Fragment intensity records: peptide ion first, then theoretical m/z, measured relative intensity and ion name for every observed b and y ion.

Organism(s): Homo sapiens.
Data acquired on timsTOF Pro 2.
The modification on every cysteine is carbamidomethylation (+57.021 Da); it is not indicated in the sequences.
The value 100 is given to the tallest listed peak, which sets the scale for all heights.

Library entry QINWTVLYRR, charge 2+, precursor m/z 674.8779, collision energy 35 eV
242.1499	27	b2
331.2201	18	y2
356.1928	100	b3
494.2834	18	y3
607.3674	38	y4
643.3198	20	b5
742.3882	45	b6
807.4835	64	y6
855.4723	87	b7
993.5629	73	y7
1107.6058	20	y8
1174.6367	18	b9
1220.6898	84	y9

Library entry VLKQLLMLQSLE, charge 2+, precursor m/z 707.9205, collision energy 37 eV
261.1445	39	y2
469.3133	47	b4
476.2351	15	y4
582.3973	100	b5
695.4814	67	b6
939.6060	35	b8
1074.5863	14	y9
1154.6965	14	b10
1202.6813	76	y10

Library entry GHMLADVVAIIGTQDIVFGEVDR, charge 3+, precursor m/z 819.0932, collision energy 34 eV
290.1459	65	y2
326.1281	45	b3
361.6770	62	y6++
389.2143	52	y3
412.2102	100	b8++
447.7287	79	b9++
504.2708	75	b10++
510.2493	41	b5
518.2569	31	y4
560.8128	59	b11++
575.2784	91	y5
589.2960	14	y10++
589.3235	25	b12++
625.2762	59	b6
639.8199	27	y11++
639.8474	14	b13++
722.3468	74	y6
724.3447	52	b7
724.8726	41	y13++
761.3901	38	b15++
817.9322	49	b16++
821.4152	25	y7
823.4131	57	b8
867.4664	23	b17++
894.4502	61	b9
934.4993	13	y8
1007.5342	65	b10
1049.5262	55	y9
1120.6183	25	b11
1177.5848	30	y10
1177.6398	24	b12
1278.6324	29	y11
1278.6875	10	b13
1335.6539	57	y12
1448.7380	39	y13
1632.8591	12	y15

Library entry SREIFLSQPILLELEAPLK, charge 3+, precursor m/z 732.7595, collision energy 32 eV
357.2496	94	y3
373.7134	60	b6++
417.2294	87	b7++
428.2867	86	y4
456.7737	43	y8++
481.2587	100	b8++
486.2671	17	b4
529.7851	53	b9++
557.3293	39	y5
618.3841	94	y11++
633.3355	30	b5
642.8691	73	b11++
670.4134	86	y6
699.4112	14	b12++
746.4196	73	b6
763.9325	14	b13++
799.4560	36	y7
912.5400	77	y8
912.5477	56	y16++
961.5101	40	b8
969.0408	14	b17++
1025.6241	49	y9
1138.7081	94	y10
1235.7610	14	y11
1284.7311	30	b11
1363.8196	14	y12

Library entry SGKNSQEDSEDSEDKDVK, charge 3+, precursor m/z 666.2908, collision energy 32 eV
366.1696	15	b7++
387.1987	82	b4
410.7060	72	y7++
733.3727	62	y6
820.4047	100	y7
876.3456	75	b16++
1151.5062	56	y10
1177.4603	68	b11

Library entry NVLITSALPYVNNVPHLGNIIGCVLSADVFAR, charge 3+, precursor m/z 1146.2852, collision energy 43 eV
214.1186	93	b2
327.2027	100	b3
440.2867	55	b4
492.2929	26	y4
541.3344	82	b5
628.3665	44	b6
699.4036	53	b7
765.3890	55	y7
812.4876	48	b8
878.4730	56	y8
909.5404	12	b9
970.0145	15	y18++
1072.6038	29	b10
1076.5702	44	y20++
1133.5917	42	y21++
1194.5936	14	y11
1264.6576	80	y23++
1280.1913	13	b24++
1313.1840	92	y24++
1369.7260	48	y25++
1405.2445	26	y26++
1448.7605	55	y27++
1499.2844	13	y28++
1555.8264	45	y29++
1612.3684	14	y30++

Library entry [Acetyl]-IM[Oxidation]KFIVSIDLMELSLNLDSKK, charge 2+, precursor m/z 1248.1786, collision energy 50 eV
431.2323	69	b3
877.4852	38	b7
1105.5962	78	b9
1146.6365	100	y10
1505.7880	53	y13

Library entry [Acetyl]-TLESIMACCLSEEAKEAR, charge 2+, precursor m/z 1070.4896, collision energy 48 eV
375.1987	37	y3
473.2242	51	b4
574.3307	100	y5
717.3488	68	b6
1032.5320	71	y9
1192.5626	27	y10
1352.5933	27	y11
1554.6709	95	y13

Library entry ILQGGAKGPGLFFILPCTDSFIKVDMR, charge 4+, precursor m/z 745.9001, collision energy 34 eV
306.1594	52	y2
355.2340	21	b3
421.1864	11	y3
440.2560	21	b10++
496.7980	38	b11++
498.2708	48	y8++
520.2548	10	y4
570.3322	9	b12++
643.8664	37	b13++
648.3497	9	y5
686.3234	44	y11++
725.4305	9	b8
734.8498	100	y12++
791.3918	19	y13++
847.9338	26	y14++
921.4681	60	y15++
992.5887	38	b11
995.5342	21	y8
1211.6089	10	y10
1286.7256	19	b13
1371.6395	22	y11
1581.7764	18	y13

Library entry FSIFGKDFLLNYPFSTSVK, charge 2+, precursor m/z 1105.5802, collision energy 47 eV
434.2609	33	y4
495.2602	17	b4
521.2930	45	y5
765.4141	77	y7
795.4036	22	b7
928.4775	100	y8
942.4720	95	b8
1042.5204	20	y9
1055.5560	17	b9
1155.6045	17	y10
1168.6401	40	b10
1268.6885	38	y11
1282.6830	40	b11
1445.7463	77	b12

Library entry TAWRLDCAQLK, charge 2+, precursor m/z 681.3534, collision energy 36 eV
260.1969	86	y2
388.2554	100	y3
459.2926	44	y4
515.2725	29	b4
619.3232	76	y5
628.3566	36	b5
734.3502	19	y6
743.3835	66	b6
847.4342	69	y7
903.4141	16	b7
974.4513	59	b8
1102.5099	97	b9
1189.6146	17	y9
1215.5939	49	b10

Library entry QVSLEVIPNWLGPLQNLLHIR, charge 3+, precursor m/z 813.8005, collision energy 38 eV
228.1343	43	b2
288.2030	26	y2
315.1663	10	b3
383.2401	53	y6++
425.2619	29	y3
428.2504	36	b4
538.3460	45	y4
552.3378	48	y9++
557.2930	54	b5
580.8486	100	y10++
637.3906	23	y11++
651.4301	50	y5
656.3614	21	b6
730.4302	35	y12++
765.4730	26	y6
769.4454	46	b7
787.4517	70	y13++
835.9781	65	y14++
892.5201	10	y15++
893.5316	49	y7
942.0543	9	y16++
980.5411	38	b9
1006.5756	34	y17++
1103.6683	21	y9
1106.6337	22	y19++
1156.1678	48	y20++
1160.6898	71	y10
1166.6205	54	b10
1273.7739	93	y11
1459.8533	36	y12
1573.8961	63	y13
1670.9490	51	y14